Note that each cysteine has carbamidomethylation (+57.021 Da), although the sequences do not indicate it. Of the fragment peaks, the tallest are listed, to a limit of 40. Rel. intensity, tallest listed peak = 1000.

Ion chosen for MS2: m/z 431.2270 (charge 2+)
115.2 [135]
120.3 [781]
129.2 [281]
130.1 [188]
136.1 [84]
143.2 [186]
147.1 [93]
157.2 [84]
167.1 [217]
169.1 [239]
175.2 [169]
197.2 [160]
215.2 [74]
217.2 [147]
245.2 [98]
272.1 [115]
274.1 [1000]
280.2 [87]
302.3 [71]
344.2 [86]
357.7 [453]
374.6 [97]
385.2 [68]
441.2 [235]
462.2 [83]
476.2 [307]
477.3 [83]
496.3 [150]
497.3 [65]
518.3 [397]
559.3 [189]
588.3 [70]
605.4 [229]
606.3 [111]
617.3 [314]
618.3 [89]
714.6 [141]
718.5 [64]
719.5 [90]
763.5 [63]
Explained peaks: 157.2 y1-H2O, 175.2 y1, 217.2 a2, 245.2 b2, 274.1 y2, 344.2 b3, 357.7 y6++, 518.3 y4, 588.3 b5, 617.3 y5, 618.3 y5 isotope
Interpretation: FPVEDVR [99%]
Molecular formula: C39H60N10O12
Calculated mass: 860.4392 Da
Error: +0.3 ppm
Matched intensity: 38%
Bond coverage: 5 of 6
Taxon: Methylorubrum extorquens
Order not fixed by the main ion series: E4-D5

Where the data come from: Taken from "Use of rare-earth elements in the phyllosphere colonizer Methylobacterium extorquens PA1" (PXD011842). organism=Methylorubrum extorquens PA1. Sample conditions: strain: PA1; material: bacterial cells. Proteins were cut into peptides with trypsin. MS/MS on Orbitrap Fusion, fragmentation by HCD. Expect fragment mass errors of up to 0.5 m/z.